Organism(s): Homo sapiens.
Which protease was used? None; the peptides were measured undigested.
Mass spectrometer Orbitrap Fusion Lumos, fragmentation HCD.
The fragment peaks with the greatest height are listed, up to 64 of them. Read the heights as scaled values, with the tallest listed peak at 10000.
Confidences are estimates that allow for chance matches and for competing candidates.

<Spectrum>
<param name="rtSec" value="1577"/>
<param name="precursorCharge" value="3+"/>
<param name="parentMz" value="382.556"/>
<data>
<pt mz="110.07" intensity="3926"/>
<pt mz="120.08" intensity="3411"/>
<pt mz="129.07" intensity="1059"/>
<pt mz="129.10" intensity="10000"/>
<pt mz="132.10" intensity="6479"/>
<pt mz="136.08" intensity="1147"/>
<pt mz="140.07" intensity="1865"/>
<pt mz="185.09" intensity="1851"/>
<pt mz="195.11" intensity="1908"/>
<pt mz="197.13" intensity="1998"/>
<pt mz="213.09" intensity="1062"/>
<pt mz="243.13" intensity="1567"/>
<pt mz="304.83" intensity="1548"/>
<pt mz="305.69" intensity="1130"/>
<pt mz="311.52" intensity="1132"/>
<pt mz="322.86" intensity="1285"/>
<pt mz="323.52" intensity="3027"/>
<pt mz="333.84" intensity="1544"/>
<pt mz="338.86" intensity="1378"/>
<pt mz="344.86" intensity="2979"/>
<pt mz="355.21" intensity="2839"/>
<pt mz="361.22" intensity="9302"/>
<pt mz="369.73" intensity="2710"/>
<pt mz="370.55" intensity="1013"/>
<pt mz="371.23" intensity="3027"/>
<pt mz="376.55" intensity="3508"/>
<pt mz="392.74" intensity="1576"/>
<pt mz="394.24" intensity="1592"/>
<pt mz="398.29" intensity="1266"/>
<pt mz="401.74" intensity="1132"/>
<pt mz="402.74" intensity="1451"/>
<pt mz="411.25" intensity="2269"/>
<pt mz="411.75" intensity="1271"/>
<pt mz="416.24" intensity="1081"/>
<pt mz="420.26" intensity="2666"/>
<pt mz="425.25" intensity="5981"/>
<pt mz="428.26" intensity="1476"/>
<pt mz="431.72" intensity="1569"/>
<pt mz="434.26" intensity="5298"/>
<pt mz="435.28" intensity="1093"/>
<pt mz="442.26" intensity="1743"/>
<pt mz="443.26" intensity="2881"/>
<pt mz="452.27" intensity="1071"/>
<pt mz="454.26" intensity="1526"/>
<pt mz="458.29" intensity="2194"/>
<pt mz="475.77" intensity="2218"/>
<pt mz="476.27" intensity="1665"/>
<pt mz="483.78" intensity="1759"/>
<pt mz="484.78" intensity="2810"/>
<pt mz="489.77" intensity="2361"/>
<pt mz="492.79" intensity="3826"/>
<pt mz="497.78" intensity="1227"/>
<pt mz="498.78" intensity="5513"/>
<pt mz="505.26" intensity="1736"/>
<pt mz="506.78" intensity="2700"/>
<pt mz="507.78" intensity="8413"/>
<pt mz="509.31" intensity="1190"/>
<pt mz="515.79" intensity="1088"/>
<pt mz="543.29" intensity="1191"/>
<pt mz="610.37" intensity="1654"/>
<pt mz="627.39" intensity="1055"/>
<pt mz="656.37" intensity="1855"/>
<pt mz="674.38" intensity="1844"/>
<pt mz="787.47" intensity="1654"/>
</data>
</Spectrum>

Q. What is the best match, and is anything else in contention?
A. ETKLRKEEL
Chance of being right: 0.99
Also possible: none close

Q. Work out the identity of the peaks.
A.
  132.10 y1
  213.09 b2-18
  243.13 y2-18
  305.69 b5-18^2
  369.73 b6-18^2
  376.55 parent-18^3
  394.24 y6^2
  398.29 int(KLR)
  434.26 b7-18^2
  443.26 b7^2
  454.26 b4-18
  458.29 y7^2
  498.78 b8-18^2
  507.78 b8^2
  543.29 int(RKEE)
  610.37 b5-18
  656.37 y5-18
  674.38 y5
  787.47 y6